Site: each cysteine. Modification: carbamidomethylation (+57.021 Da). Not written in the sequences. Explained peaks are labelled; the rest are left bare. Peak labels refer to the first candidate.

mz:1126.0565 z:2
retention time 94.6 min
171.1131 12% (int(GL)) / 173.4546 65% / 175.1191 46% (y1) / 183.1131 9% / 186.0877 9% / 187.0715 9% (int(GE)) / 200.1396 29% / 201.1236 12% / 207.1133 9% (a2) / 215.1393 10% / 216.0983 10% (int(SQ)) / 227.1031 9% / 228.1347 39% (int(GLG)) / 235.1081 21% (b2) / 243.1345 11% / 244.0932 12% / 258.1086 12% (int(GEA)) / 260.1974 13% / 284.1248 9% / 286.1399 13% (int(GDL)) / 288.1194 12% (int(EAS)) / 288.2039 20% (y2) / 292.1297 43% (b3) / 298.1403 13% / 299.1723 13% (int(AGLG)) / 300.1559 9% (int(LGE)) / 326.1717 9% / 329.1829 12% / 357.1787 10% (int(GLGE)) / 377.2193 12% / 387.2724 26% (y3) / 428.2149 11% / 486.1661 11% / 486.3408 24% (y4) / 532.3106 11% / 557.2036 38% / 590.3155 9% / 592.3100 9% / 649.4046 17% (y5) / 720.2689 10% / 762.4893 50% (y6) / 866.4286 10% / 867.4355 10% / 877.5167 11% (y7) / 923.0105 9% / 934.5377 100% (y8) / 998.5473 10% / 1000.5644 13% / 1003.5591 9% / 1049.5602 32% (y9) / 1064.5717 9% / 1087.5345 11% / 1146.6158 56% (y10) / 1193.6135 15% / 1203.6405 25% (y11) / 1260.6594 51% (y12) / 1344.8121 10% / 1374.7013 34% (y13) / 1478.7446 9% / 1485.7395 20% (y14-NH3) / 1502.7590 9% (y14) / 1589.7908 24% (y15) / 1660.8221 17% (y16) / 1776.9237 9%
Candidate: YAGLGEASQNGGPN[+0.9840]GDLYVVIR
How sure: 0.99
Mods: deamidation on N14 | Formula: C98H151N27O34 | Error: +3.0 ppm | Bond coverage: 18 of 21

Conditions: Biological source: Fusobacterium nucleatum subsp. nucleatum ATCC 23726. Recorded for this sample: strain: ATCC 23726; material: cells; genome: NZ_CP028109.1. Proteolysis was carried out with trypsin. The peptide ions were fragmented by HCD; the mass spectrometer was Orbitrap Fusion.